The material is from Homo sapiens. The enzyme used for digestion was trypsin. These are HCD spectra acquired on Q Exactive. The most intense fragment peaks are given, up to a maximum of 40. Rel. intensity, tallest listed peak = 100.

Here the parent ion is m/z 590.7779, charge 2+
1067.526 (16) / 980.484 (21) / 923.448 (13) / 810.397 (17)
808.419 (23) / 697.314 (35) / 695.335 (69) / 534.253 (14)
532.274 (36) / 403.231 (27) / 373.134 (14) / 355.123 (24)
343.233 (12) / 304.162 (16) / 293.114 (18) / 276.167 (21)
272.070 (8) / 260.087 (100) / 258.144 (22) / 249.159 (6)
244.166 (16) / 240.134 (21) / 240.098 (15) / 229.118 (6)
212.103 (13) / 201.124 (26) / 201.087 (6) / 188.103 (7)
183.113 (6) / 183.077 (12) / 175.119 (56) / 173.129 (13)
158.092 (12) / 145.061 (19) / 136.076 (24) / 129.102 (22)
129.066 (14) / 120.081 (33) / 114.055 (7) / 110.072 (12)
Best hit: [Acetyl]-ASGDLYEVER (confident)
Precursor mass error: +0.4 ppm
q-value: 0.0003
Organism: Homo sapiens
Measured neutral mass: 1179.541 Da
Order not shown by the fragments: none
Fragment ions:
- y1, 175.119
- y2, 304.162
- y3, 403.231
- y4, 532.274
- y5, 695.335
- y6, 808.419
- y7, 923.448
- y9^2, 534.253
- b1, 114.055
- b2, 201.087
- b4, 373.134
- y1-NH3, 158.092
- b2-H2O, 183.077
- b3-H2O, 240.098
- b4-H2O, 355.123
- int. SG, 145.061
- int. DL-CO, 201.124
- int. DL, 229.118
- int. SGD, 260.087
- int. YE, 293.114
- imm. Y, 136.076